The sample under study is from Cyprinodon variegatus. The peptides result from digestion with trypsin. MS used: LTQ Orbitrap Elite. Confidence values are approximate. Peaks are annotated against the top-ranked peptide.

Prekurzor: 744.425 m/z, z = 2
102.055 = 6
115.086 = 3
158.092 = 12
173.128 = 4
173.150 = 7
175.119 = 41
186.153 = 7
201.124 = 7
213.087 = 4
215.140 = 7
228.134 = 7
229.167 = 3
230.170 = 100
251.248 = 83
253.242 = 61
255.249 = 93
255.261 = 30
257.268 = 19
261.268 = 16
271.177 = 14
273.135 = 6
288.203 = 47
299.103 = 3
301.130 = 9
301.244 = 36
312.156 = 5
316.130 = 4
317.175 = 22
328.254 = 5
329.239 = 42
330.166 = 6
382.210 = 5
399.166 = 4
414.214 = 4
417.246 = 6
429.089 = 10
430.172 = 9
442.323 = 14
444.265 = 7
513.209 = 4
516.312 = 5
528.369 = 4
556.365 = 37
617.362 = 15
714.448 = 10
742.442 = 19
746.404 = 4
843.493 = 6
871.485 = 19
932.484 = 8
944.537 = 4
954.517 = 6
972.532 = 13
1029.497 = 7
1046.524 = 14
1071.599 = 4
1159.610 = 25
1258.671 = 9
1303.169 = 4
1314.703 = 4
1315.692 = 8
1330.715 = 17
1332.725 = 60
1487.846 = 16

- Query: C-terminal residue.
  Arginine, symbol R.

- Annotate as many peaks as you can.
  y1 +R 175.119
y2 +L 288.203
y3 +E 417.246
y4 +V 516.312
y5 +T 617.362
y6 +E 746.404
y7 +W 932.484
y8 +N 1046.524
y9 +L 1159.610
b1 +(+229.16)-V 329.239
b2 +L 442.323
b3 +N 556.365
b4 +W 742.442
b5 +E 871.485
b6 +T 972.532
b7 +V 1071.599
y1-NH3 158.092
y2-NH3 271.177
y8-NH3 1029.497
b6-H2O 954.517
a1 301.244
a3 528.369
a4 714.448
a5 843.493
a6 944.537
parent 1487.846
internal ETV-H2O 312.156
internal ETV 330.166
internal LNW 414.214
internal NWE 430.172
imm. E 102.055
cleaved tag 230.170

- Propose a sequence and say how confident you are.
  #1 (+229.16)-VLNWETVELR 0.99